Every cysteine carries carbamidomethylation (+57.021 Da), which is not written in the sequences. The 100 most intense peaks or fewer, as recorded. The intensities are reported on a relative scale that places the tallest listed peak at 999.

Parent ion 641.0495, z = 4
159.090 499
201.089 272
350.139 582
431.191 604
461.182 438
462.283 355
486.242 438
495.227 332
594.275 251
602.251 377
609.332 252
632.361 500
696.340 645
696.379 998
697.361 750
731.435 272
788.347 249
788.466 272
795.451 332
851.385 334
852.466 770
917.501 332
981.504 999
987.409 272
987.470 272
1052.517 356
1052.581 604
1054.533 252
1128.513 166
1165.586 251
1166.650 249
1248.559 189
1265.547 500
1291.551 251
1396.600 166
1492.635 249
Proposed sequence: NSQTGNWQAYDMIAEGVSM(+15.99)ITTK
Chance of being right: 90%
PTMs: oxidation on M19
Elemental formula: C108H169N29O39S2
Theoretical neutral mass: 2560.1574 Da
Precursor error: +4.5 ppm
Share of listed intensity explained: 49%
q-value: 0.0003
Protein's organism: Escherichia coli
Order not shown by the fragments: N1-T4, G5-N6, Q8-A9, Y10-D11, M12-I13, G16-S18, I20-K23
Peak identities:
* 981.504 = y9
* 852.466 = y8
* 431.191 = b4
* 350.139 = internal AYD
* 632.361 = y6-CH4SO
* 1265.547 = b11
* 159.090 = immonium W
* 602.251 = b6
* 1052.517 = y10
* 462.283 = y4
* 917.501 = y9-CH4SO
* 731.435 = y7-CH4SO
* 987.409 = b9
* 609.332 = y5
* 788.347 = b7
* 1492.635 = b13-NH3

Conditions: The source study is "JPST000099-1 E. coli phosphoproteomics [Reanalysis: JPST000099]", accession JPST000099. The sample under study is from Escherichia coli. Sample details: extract: phosphopeptide enrichment. The peptides come from proteins digested with trypsin. Instrument | TripleTOF 5600.